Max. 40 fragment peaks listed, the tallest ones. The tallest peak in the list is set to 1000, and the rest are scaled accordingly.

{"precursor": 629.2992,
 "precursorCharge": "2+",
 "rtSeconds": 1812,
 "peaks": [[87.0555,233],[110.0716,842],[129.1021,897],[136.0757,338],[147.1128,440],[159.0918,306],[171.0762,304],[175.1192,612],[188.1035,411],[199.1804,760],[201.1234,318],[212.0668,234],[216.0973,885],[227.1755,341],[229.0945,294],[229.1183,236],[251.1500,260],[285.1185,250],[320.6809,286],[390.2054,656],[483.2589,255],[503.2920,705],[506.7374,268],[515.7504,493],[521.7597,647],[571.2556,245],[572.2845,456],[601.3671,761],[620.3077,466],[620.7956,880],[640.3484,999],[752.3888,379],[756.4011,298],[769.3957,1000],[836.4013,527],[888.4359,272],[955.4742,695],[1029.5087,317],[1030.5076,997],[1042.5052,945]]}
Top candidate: NTSWEHLTNR (90%)
Mods: none
Chemical formula: C53H80N18O18
Calculated mass: 1256.5898 Da
Error: -4.7 ppm
Matched intensity: 56%
Cleavages seen: 8 of 9
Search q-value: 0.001
Observed mass: 1256.584 Da
Labelled peaks: y6+ at 769.3957 | y5+ at 640.3484 | y8+ at 1042.5052 | b2+ at 216.0973 | precursor-NH3++ at 620.7956 | imm(H) at 110.0716 | y4+ at 503.2920 | y7+ at 955.4742 | y3+ at 390.2054 | y8++ at 521.7597 | y1+ at 175.1192 | precursor-H2O++ at 620.3077 | y9++ at 572.2845 | a2+ at 188.1035 | imm(W) at 159.0918 | y5++ at 320.6809 | int. HL at 251.1500 | b3-H2O+ at 285.1185 | a1+ at 87.0555

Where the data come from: Derived from Maribacter sp. MAR_2009_72. Conditions of this sample: strain: MAR_2009_72 (DSM 29384); material: cells; medium: HaHa_100V with 0.3 g/L casamino acids; treatment: galactose; dose: 2 g/L; time: harvest at OD600 0.25. enzyme=trypsin. Instrument: Q Exactive HF; fragmentation: HCD.